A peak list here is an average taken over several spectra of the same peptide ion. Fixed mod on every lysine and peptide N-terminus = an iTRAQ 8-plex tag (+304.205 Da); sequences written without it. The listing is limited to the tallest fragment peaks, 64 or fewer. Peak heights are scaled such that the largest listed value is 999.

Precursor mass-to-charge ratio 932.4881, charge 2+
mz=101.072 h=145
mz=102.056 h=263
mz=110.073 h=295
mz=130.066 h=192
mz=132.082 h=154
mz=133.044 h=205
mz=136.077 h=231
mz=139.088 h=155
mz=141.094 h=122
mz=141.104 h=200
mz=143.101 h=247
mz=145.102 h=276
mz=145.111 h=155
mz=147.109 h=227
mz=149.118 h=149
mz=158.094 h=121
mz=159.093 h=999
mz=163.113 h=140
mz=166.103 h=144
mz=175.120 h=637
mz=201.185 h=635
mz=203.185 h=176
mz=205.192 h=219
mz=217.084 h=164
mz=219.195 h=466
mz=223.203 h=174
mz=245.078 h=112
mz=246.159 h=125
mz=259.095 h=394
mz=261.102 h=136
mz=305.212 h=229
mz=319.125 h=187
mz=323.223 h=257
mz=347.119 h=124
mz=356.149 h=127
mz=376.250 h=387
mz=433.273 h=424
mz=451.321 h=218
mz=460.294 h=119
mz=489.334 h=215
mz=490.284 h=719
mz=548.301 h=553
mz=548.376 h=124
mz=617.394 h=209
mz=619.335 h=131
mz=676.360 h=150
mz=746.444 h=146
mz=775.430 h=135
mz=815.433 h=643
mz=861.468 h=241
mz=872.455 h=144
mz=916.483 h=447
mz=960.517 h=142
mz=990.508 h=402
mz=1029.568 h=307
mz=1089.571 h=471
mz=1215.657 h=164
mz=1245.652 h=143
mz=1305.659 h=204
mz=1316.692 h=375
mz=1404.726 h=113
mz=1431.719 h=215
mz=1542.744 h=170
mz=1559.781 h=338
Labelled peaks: 101.072 immonium Q, 158.094 y1-NH3, 159.093 immonium W, 175.120 y1, 246.159 y2, 305.212 tag ion, 433.273 b1, 490.284 y4, 548.301 b2, 619.335 b3, 676.360 b4, 775.430 b5, 815.433 b6-NH3, 960.517 b7, 1089.571 y9, 1245.652 y11, 1316.692 y12, 1431.719 y13
Ranking:
  QDAGVGQWIDLMAR | confident, 99%
Formula: C74[13C]7H130N23[15N]O24S
Backbone bonds with an ion: 9 of 13
Protein: Cardiolipin synthase A (clsA, P0A6H8)
Position in protein: 250-263
Stretches of unproven order: G6-Q7, W8-D10, L11-M12

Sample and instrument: This one is from Escherichia coli. Fragmentation type: HCD.